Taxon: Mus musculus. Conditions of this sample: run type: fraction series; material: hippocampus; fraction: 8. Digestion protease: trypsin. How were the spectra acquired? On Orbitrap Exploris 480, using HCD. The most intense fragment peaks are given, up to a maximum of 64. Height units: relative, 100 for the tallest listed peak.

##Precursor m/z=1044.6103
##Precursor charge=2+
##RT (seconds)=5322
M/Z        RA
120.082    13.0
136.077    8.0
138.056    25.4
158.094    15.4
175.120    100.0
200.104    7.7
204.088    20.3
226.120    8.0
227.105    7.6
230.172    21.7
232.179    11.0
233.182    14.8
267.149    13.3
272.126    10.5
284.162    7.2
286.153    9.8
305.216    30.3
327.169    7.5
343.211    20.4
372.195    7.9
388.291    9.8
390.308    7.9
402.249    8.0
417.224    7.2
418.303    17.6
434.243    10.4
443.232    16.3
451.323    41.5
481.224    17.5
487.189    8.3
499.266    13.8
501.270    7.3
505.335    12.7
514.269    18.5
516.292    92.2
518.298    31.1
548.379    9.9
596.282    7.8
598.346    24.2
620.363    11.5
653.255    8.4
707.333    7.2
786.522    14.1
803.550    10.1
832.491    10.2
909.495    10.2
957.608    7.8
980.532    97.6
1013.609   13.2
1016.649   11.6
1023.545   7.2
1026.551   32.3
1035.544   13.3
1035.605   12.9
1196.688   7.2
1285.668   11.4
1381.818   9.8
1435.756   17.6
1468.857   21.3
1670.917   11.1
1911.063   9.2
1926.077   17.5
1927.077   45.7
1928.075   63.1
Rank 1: (tmtpro)-LSDSYSNTLPVRK(tmtpro) (0.99)
Modifications: a TMTpro tag on the N-terminus and a TMTpro tag on K13
Error: +9.0 ppm
Explained intensity: 18%
Bonds covered: 6 of 12
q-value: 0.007
Fragment annotation:
- 451.323: y1+
- 803.550: y4+
- 1381.818: y9+
- 1468.857: y10+
- 1670.917: y12+
- 418.303: b1+
- 505.335: b2+
- 620.363: b3+
- 1285.668: b9+
- 786.522: y4-NH3+
- 390.308: a1+
- 1035.605: precursor-H2O++
- 136.077: imm Y
- 305.216: intact tag